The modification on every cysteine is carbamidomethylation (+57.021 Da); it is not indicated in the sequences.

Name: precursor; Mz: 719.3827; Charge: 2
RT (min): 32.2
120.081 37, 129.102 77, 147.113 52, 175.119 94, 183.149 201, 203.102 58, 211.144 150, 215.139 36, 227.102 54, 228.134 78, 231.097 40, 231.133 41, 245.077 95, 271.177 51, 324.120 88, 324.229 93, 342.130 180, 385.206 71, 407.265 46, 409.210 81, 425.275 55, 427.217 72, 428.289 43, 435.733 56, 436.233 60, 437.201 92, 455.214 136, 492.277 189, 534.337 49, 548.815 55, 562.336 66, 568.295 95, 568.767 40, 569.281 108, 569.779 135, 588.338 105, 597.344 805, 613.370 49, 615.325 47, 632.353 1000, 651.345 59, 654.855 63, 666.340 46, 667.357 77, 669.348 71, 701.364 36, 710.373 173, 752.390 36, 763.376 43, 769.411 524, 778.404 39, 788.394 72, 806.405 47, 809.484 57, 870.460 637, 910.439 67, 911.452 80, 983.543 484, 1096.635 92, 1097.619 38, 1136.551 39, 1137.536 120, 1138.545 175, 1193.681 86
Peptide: Q(+0.98)DPILTHPVFNR, probability 99%
Modifications: deamidation on Q1; Chemical formula: C65H100N18O19; Mass error: +6.7 ppm; Matched intensity: 77%; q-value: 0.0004; Observed mass: 1436.751 Da
Fragment assignments: 175.119 (y1); 436.233 (y3); 632.353 (y5); 769.411 (y6); 385.206 (y6(2+)); 870.460 (y7); 435.733 (y7(2+)); 983.543 (y8); 492.277 (y8(2+)); 1096.635 (y9); 548.815 (y9(2+)); 1193.681 (y10); 597.344 (y10(2+)); 654.855 (y11(2+)); 245.077 (b2); 342.130 (b3); 455.214 (b4); 568.295 (b5); 669.348 (b6); 806.405 (b7); 615.325 (y5-NH3); 752.390 (y6-NH3); 427.217 (y7-NH3(2+)); 588.338 (y10-H2O(2+)); 324.120 (b3-H2O); 437.201 (b4-H2O); 788.394 (b7-H2O); 710.373 (prec-H2O(2+)); 183.149 (int PI-CO); 211.144 (int PI); 215.139 (int LT); 324.229 (int PIL); 425.275 (int PILT); 562.336 (int PILTH); 120.081 (imm F)

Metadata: The peptides come from proteins digested with trypsin. The mass spectrometer used was LTQ Orbitrap Elite, with HCD as the fragmentation method.